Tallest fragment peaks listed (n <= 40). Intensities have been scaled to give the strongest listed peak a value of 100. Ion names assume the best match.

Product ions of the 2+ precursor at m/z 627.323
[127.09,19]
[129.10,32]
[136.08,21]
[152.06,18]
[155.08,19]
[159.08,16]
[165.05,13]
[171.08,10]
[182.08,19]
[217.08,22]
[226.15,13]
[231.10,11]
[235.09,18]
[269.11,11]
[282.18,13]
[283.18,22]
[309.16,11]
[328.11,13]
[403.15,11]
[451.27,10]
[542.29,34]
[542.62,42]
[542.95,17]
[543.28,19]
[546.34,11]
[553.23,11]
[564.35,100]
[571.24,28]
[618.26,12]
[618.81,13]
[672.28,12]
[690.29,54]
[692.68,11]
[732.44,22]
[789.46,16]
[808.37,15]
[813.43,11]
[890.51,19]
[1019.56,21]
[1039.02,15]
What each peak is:
- y2+ +DT, 235.09
- y7+, 690.29
- b2+ +GP, 155.08
- b3+ +K, 283.18
- b5+ +PA, 451.27
- b6+ +L, 564.35
- b8+ +PA, 732.44
- b9+ +G, 789.46
- b10+ +T, 890.51
- b11+ +E, 1019.56
- y2-H2O+, 217.08
- y7-H2O+, 672.28
- b6-H2O+, 546.34
- a2+, 127.09
- precursor-NH3++, 618.81
- GT internal, 159.08
- PK internal, 226.15
- TE internal, 231.10
- PAL internal, 282.18
- GTED internal, 403.15
- PAGTED internal, 571.24
Putative peptide: GPKPALPAGTEDT
Chance of being right: 99%
Modified residues: none | Elemental formula: C54H88N14O20 | Matched intensity: 58% | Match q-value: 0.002 | Measured neutral mass: 1252.631 Da

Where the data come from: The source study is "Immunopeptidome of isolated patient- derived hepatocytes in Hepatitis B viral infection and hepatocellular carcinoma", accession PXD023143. The sample was obtained from Homo sapiens. Conditions of this sample: extract: HLA-I bound peptides (immunoprecipitation). No enzymatic digestion preceded the measurement of these peptides. Precursors were fragmented using HCD; instrument: Orbitrap Fusion Lumos.